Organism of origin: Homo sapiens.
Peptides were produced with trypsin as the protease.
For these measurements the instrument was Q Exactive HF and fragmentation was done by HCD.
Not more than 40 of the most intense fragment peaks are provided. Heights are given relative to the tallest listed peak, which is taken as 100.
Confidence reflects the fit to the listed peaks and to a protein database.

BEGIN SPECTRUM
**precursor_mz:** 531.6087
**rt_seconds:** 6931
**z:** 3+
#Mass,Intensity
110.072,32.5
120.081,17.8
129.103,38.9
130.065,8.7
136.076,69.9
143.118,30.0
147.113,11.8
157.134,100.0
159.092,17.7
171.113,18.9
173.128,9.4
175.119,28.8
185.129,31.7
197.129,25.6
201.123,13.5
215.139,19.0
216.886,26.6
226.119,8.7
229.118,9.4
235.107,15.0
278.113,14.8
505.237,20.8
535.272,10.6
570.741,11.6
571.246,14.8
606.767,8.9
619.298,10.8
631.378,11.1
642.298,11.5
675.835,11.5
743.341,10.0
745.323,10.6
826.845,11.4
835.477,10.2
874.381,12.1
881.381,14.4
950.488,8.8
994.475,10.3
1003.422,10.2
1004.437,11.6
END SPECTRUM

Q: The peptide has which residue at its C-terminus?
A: Lysine (K)

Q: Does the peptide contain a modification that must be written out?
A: Yes, it is modified: carbamidomethylation on C7.

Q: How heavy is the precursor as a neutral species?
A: Result 1591.804 Da; calc: (m/z − 1.00728) × 3.

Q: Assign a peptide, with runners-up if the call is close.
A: ELLDKLC[Carbamidomethyl]WTESAK - 90%

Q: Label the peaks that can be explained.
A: 129.103 (y1-H2O+), 215.139 (a2+), 159.092 (W immonium), 881.381 (y7+), 201.123 (y2-NH3+), 147.113 (y1+), 675.835 (y11++), 619.298 (y10++), 535.272 (y5+), 994.475 (y8+)
Likely interfering peptide: AIIGLYNYAHEMTHGASDR [z=4] - 175.119 (y1+), 185.129 (b2+), 505.237 (y5+), 631.378 (b6+), 642.298 (y6+), 743.341 (y7+), 874.381 (y8+), 1003.422 (y9+)